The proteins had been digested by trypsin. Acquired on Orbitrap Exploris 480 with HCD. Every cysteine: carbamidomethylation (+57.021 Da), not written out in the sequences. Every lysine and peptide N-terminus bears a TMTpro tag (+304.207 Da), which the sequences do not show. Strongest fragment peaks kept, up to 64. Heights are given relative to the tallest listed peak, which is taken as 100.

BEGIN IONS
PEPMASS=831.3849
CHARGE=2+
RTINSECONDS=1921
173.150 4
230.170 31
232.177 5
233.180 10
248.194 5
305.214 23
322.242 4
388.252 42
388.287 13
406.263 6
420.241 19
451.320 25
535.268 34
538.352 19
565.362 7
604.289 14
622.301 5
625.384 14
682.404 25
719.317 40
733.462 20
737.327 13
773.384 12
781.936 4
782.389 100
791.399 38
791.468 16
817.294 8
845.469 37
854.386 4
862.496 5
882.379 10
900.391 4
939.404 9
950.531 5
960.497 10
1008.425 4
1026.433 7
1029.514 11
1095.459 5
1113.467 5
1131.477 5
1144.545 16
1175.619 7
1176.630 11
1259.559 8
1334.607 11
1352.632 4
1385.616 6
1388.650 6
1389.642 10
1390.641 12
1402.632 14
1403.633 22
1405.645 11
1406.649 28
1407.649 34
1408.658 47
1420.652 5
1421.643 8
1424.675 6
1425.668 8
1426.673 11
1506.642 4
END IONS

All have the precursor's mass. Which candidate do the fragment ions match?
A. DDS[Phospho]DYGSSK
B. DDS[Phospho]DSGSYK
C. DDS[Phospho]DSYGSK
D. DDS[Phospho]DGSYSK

The answer is DDS[Phospho]DYGSSK, option A. Matched ions (b and y): 9 for A, 6 for B, 7 for C and 7 for D.

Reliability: very high, 99%
Annotation:
- 305.21: whole tag
- 420.24: b1
- 451.32: y1
- 535.27: b2
- 538.35: y2
- 604.29: b3-H3PO4
- 625.38: y3
- 682.40: y4
- 719.32: b4-H3PO4
- 782.39: precursor-H3PO4++
- 817.29: b4
- 845.47: y5
- 882.38: b5-H3PO4
- 939.40: b6-H3PO4
- 960.50: y6
- 1026.43: b7-H3PO4
- 1029.51: y7-H3PO4
- 1113.47: b8-H3PO4
- 1144.55: y8-H3PO4